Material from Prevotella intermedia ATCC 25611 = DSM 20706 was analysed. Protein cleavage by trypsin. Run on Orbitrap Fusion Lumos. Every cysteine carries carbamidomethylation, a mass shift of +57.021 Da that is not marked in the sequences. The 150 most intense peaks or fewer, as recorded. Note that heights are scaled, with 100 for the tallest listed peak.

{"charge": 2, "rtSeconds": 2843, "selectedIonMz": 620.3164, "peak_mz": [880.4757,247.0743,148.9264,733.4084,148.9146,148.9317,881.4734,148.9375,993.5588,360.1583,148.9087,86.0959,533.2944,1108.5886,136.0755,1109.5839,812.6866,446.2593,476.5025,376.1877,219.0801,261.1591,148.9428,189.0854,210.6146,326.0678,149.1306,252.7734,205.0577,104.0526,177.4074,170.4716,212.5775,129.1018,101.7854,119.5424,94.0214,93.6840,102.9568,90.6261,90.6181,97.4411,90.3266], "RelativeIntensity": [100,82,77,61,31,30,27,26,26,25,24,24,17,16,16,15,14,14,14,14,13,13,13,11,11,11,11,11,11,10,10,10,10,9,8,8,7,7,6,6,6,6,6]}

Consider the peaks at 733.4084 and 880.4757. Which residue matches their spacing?
Gap: 147.0673 | Match: phenylalanine (F) | Residue mass: 147.0684

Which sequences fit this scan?
MDIFLSSLGEK [0.99]

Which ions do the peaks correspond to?
imm L/I at 86.0959 | imm M at 104.0526 | y1-H2O at 129.1018 | a2 at 219.0801 | b2 at 247.0743 | internal-IF at 261.1591 | b3 at 360.1583 | internal-DIF at 376.1877 | y4 at 446.2593 | y5 at 533.2944 | y7 at 733.4084 | y8 at 880.4757 | y8 isotope at 881.4734 | y9 at 993.5588 | y10 at 1108.5886 | y10 isotope at 1109.5839

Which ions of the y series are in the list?
y4, y5, y7, y8, y9 and y10.